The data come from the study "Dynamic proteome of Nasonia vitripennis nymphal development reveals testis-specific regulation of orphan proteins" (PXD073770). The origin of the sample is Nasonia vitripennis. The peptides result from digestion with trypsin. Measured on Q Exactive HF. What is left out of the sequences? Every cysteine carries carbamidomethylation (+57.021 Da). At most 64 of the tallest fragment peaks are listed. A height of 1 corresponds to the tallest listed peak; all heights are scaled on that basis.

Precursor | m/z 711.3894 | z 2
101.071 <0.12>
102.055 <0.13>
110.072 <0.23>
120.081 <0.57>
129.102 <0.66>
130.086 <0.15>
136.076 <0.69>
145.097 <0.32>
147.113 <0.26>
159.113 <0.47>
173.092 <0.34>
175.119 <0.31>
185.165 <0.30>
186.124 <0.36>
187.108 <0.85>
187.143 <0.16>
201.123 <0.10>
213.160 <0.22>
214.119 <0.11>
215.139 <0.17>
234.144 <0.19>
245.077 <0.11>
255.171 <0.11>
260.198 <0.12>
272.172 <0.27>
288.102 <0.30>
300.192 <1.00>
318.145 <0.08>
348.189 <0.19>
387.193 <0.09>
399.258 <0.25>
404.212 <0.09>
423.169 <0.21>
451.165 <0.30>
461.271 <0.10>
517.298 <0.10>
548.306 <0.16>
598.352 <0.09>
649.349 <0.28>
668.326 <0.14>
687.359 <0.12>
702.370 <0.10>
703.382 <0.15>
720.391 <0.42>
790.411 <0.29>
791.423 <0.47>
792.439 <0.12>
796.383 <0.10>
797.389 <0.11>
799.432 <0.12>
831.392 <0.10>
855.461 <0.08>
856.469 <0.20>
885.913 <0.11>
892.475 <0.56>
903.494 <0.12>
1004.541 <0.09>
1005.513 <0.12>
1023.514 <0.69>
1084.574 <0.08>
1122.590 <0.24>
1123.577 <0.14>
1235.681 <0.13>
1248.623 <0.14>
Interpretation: SVLVMTAATSLNSK (near certain)
Modified residues: none | Molecular formula: C60H108N16O21S | Theoretical neutral mass: 1420.7596 Da | Protein: T-complex protein 1 subunit delta (100118805, A0A7M7G3I7) | Position in protein: 151-164 | Protein's organism: Nasonia vitripennis | Measured neutral mass: 1420.764 Da
Marked peaks:
101.071 <0.12> = n/a
102.055 <0.13> = n/a
110.072 <0.23> = n/a
120.081 <0.57> = n/a
129.102 <0.66> = y1-H2O
130.086 <0.15> = y1-NH3
136.076 <0.69> = n/a
145.097 <0.32> = internal TA-CO
147.113 <0.26> = y1
159.113 <0.47> = a2
173.092 <0.34> = internal TA
175.119 <0.31> = n/a
185.165 <0.30> = internal VL-CO
186.124 <0.36> = n/a
187.108 <0.85> = b2
187.143 <0.16> = n/a
201.123 <0.10> = internal SL
213.160 <0.22> = internal VL
214.119 <0.11> = n/a
215.139 <0.17> = n/a
234.144 <0.19> = y2
245.077 <0.11> = n/a
255.171 <0.11> = n/a
260.198 <0.12> = n/a
272.172 <0.27> = n/a
288.102 <0.30> = n/a
300.192 <1.00> = b3
318.145 <0.08> = n/a
348.189 <0.19> = y3
387.193 <0.09> = n/a
399.258 <0.25> = b4
404.212 <0.09> = n/a
423.169 <0.21> = n/a
451.165 <0.30> = n/a
461.271 <0.10> = y4
517.298 <0.10> = n/a
548.306 <0.16> = y5
598.352 <0.09> = n/a
649.349 <0.28> = y6
668.326 <0.14> = n/a
687.359 <0.12> = n/a
702.370 <0.10> = p-H2O 2+
703.382 <0.15> = n/a
720.391 <0.42> = y7
790.411 <0.29> = n/a
791.423 <0.47> = y8
792.439 <0.12> = n/a
796.383 <0.10> = n/a
797.389 <0.11> = n/a
799.432 <0.12> = n/a
831.392 <0.10> = n/a
855.461 <0.08> = n/a
856.469 <0.20> = b9-H2O
885.913 <0.11> = n/a
892.475 <0.56> = y9
903.494 <0.12> = n/a
1004.541 <0.09> = n/a
1005.513 <0.12> = y10-H2O
1023.514 <0.69> = y10
1084.574 <0.08> = n/a
1122.590 <0.24> = y11
1123.577 <0.14> = n/a
1235.681 <0.13> = y12
1248.623 <0.14> = n/a